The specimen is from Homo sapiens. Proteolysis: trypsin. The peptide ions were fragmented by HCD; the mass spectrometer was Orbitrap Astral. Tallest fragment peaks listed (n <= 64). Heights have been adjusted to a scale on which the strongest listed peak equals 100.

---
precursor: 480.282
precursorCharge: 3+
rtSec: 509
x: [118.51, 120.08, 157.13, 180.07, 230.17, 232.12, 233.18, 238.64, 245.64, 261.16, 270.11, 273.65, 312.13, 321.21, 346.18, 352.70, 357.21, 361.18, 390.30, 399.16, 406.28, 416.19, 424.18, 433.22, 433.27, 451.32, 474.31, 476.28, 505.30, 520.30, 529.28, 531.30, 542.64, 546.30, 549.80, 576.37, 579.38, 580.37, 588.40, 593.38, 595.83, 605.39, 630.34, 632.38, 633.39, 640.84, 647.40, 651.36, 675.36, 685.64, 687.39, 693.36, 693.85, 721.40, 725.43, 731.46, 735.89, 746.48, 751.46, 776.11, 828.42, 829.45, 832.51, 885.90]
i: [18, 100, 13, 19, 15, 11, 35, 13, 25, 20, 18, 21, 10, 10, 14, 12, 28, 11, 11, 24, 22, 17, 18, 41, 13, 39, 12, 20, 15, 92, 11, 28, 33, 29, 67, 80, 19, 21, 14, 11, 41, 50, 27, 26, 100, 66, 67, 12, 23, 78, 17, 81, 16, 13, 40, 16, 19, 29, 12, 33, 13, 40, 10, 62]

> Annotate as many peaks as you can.
| m/z | ion |
|---|---|
| 346.18 | y3+ +GNR |
| 433.22 | y4+ +S |
| 546.30 | y5+ +L |
| 273.65 | y5++ |
| 693.36 | y6+ +F |
| 520.30 | b2+ +[TMTpro]-TN |
| 633.39 | b3+ +L |
| 746.48 | b4+ +I |
| 416.19 | y4-NH3+ |
| 529.28 | y5-NH3+ |
| 675.36 | y6-H2O+ |
| 605.39 | a3+ |
| 120.08 | F immonium |

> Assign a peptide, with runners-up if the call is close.
- [TMTpro]-TNLIFLSGNR: 98%

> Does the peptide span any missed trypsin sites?
Missed sites: 0.

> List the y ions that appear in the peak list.
y3, y4, y5 and y6.